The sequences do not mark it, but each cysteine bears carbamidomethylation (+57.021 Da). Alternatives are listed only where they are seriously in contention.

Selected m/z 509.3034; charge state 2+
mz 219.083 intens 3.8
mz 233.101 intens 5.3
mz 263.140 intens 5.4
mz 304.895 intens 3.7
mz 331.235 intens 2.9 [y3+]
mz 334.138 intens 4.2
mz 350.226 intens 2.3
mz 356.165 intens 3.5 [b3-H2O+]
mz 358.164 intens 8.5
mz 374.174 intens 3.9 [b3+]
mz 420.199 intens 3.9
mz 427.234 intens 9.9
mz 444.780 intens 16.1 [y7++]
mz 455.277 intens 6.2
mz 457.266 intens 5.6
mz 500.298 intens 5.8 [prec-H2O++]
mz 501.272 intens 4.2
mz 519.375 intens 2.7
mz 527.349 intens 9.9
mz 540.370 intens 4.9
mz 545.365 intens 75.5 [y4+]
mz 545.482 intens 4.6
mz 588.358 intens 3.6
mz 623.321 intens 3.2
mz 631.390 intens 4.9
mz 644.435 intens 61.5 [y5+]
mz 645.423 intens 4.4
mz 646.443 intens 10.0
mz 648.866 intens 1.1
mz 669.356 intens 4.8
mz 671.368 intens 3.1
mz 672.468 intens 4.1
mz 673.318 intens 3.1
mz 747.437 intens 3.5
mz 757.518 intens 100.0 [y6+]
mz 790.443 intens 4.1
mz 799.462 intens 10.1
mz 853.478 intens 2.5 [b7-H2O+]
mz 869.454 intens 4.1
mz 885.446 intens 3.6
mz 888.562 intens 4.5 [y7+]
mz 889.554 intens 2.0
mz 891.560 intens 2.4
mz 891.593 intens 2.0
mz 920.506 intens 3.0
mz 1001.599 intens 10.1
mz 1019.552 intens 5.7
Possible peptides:
- EMLVK[hydroxyisobutyryl]LAK (fairly high, 90%)
Mods: hydroxyisobutyrylation on K5 | Monoisotopic mass: 1016.5940 Da | Mass error: -1.7 ppm | Bond coverage: 5 of 7 | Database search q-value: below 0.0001 | Taxon: Mus musculus | Precursor neutral mass: 1016.592 Da | Residues the ladder does not order: L6-K8

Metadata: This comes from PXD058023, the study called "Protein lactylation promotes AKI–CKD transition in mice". The sample comes from Mus musculus. Sample conditions: material: kidney. Enzymatic digestion was performed using trypsin. Source instrument: timsTOF Pro. Multiply charged fragments may be listed at their singly charged m/z, since the data were charge-deconvoluted.